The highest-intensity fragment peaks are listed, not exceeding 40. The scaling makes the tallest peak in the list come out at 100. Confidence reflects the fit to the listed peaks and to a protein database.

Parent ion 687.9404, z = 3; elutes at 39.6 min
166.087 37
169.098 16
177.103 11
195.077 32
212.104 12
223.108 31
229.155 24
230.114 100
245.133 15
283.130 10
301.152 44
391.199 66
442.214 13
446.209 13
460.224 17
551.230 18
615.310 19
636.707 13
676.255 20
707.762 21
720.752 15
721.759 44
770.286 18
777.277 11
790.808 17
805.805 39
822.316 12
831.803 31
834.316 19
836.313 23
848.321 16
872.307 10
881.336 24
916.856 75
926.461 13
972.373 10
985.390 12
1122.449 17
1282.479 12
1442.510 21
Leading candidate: TQAVC[Carbamidomethyl]C[Carbamidomethyl]EDHIHC[Carbamidomethyl]C[Carbamidomethyl]PAGF
How sure: almost certain, 99%
Other possibilities: none found
Molecular formula: C83H124N26O28S4
Calculated mass: 2060.7961 Da
Error: +1.6 ppm
Explained intensity: 52%
Bonds covered: 8 of 16
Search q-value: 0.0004
Observed mass: 2060.799 Da
Interpreted peaks:
166.087 y1
169.098 int(PA)
212.104 b2-H2O
223.108 y2
230.114 b2
301.152 b3
391.199 y4
551.230 y5
831.803 y13++
836.313 b13++
848.321 y7
881.336 y14++
916.856 y15++
972.373 y16-NH3++

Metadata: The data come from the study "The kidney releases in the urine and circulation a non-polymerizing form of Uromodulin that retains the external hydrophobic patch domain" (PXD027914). Taxon: Homo sapiens. Sample conditions: method: Orbitrap Fusion Lumos, chymotrypsin digest, EThcD. The digest was prepared with chymotrypsin. For these spectra the fragmentation method was HCD.